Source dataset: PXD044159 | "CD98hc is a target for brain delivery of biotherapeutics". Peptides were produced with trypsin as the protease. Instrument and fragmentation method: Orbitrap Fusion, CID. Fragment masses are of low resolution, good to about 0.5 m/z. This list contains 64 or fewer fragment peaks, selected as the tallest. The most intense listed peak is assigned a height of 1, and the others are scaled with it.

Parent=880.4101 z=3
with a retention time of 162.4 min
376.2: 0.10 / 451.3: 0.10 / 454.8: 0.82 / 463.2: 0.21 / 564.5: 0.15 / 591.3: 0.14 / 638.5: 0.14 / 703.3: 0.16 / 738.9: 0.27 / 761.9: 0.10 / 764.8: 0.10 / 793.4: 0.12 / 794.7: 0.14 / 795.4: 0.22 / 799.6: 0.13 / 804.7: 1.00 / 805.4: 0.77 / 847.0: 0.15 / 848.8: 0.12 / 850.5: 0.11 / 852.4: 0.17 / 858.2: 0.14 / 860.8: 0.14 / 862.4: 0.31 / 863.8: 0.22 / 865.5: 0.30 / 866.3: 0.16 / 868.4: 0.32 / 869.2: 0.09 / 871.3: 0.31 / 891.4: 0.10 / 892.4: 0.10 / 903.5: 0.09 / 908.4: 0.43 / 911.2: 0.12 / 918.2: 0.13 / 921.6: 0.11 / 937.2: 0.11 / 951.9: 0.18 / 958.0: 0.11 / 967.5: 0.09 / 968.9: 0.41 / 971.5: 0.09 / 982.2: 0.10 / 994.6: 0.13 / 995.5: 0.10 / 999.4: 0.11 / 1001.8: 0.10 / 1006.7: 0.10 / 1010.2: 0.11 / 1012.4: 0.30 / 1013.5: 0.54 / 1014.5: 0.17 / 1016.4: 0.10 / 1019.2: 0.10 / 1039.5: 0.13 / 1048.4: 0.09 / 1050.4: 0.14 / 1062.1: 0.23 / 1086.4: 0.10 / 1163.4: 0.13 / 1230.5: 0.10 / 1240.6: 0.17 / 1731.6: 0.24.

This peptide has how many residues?
Number of residues: 20.

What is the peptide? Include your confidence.
NEC[Carbamidomethyl]LWTDMLSNFGYPGYQSK[TMT6plex], 0.99

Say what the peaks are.
y1 376.2
y6++ 454.8
y2 463.2
y3 591.3
y9++ 638.5
b5 703.3
y11++ 738.9
y5-H2O 793.4
y12++ 795.4
y13++ 860.8
y6-NH3 891.4
y6 908.4
y15++ 968.9
b8 1050.4
y16++ 1062.1
b9 1163.4
b14 1731.6

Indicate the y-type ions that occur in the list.
y1, y2, y3, y6, y9, y11, y12, y13, y15 and y16.